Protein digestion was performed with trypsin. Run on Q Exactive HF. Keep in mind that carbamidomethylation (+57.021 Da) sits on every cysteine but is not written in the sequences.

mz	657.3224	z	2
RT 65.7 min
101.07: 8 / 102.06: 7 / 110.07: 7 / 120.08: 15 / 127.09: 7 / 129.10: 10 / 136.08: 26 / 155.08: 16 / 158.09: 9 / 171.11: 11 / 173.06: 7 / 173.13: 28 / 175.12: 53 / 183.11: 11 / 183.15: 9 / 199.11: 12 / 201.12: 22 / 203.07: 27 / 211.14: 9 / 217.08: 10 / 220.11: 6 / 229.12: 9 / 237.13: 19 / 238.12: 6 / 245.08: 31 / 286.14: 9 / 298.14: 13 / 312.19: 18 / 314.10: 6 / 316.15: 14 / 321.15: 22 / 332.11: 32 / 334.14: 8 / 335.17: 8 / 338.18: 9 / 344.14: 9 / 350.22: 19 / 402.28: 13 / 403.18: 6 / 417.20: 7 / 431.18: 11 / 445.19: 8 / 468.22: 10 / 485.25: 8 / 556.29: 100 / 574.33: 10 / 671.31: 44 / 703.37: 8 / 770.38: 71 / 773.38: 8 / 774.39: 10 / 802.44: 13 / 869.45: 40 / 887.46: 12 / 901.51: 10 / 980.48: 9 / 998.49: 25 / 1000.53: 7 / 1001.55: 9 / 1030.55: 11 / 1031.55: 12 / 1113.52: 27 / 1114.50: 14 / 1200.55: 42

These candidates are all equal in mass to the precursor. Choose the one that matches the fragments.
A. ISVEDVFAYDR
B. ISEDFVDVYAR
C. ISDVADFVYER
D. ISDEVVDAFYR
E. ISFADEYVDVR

D
Matched b and y ion counts: 6 for A, 6 for B, 6 for C, 13 for D and 4 for E.

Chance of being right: 99%
What each peak is:
- y1, 175.12
- y2, 338.18
- y3, 485.25
- y4, 556.29
- y5, 671.31
- y6, 770.38
- y7, 869.45
- y8, 998.49
- y9, 1113.52
- y10, 1200.55
- b2, 201.12
- b3, 316.15
- b4, 445.19
- y1-NH3, 158.09
- y2-NH3, 321.15
- y3-NH3, 468.22
- y8-H2O, 980.48
- b2-H2O, 183.11
- b3-H2O, 298.14
- a2, 173.13
- a4, 417.20
- int(SD), 203.07
- int(DE-CO), 217.08
- int(EV), 229.12
- int(DE), 245.08
- int(VDA), 286.14
- int(SDE-H2O), 314.10
- int(SDE), 332.11
- int(DAF), 334.14
- int(DEV), 344.14
- int(SDEV), 431.18
- imm. E, 102.06
- imm. F, 120.08
- imm. Y, 136.08